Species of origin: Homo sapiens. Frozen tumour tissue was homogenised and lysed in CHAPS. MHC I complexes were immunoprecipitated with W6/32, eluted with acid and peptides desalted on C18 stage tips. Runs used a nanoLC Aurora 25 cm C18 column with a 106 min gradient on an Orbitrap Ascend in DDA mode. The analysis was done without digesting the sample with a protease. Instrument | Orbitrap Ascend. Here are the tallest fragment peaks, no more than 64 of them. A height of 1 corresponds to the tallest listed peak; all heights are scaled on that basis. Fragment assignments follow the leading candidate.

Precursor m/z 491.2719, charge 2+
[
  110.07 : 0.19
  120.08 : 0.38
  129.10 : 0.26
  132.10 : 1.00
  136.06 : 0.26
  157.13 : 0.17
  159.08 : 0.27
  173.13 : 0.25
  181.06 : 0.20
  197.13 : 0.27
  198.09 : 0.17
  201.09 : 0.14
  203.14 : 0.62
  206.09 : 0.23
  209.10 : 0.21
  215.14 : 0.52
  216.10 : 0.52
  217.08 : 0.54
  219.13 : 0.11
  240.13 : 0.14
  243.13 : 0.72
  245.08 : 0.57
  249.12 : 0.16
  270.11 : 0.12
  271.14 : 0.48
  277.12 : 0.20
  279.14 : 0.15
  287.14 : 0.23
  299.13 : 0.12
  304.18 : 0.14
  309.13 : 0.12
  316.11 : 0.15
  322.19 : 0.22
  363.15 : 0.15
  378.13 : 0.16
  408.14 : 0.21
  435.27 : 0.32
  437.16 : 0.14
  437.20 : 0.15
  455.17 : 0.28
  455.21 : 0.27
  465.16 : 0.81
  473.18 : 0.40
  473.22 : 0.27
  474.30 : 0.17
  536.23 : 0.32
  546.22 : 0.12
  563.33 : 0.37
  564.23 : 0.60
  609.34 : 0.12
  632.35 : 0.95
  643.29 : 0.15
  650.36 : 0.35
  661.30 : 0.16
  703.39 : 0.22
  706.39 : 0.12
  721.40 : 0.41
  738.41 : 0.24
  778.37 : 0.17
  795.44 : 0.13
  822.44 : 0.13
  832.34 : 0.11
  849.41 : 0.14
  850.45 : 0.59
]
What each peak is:
- immonium H, 110.07
- y1, 132.10
- b2, 209.10
- y2-18, 243.13
- int(QSA), 287.14
- b3-18, 304.18
- b3, 322.19
- b4, 435.27
- b5, 563.33
- b6-18, 632.35
- b6, 650.36
- b7-18, 703.39
- b7, 721.40
- a8, 822.44
- b8, 850.45
Call: HALLQSAEL
Probability correct: 99%
Formula: C43H72N12O14 | Precursor mass error: +0.2 ppm | Cleavages seen: 7 of 8 | Protein: Spatacsin (SPG11, Q96JI7) | Observed mass: 980.529 Da | Order taken from the database: H1-A2